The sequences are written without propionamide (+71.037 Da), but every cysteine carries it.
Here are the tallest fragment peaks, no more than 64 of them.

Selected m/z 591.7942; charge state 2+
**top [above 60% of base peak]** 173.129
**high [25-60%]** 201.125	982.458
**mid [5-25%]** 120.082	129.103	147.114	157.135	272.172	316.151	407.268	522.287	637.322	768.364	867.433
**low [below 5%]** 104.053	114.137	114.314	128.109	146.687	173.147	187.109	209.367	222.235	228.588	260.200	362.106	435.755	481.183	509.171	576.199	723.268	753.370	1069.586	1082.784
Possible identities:
* SIDVMDDFLK	99%
Chemical formula: C52H83N11O18S | Neutral mass: 1181.574 Da | Order not fixed by the main ion series: S1-I2
Interpreted peaks: 147.114: y(1), 260.200: y(2), 407.268: y(3), 637.322: y(5), 768.364: y(6), 867.433: y(7), 982.458: y(8), 201.125: b(2), 316.151: b(3), 129.103: y(1)-H2O, 173.129: a(2), 362.106: int MDD, 509.171: int MDDF, 104.053: M immonium, 120.082: F immonium

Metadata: Material from Desulfofundulus sp. TPOSR was analysed. The proteins underwent trypsin digestion. Precursors were fragmented using HCD; instrument: Orbitrap Exploris 480.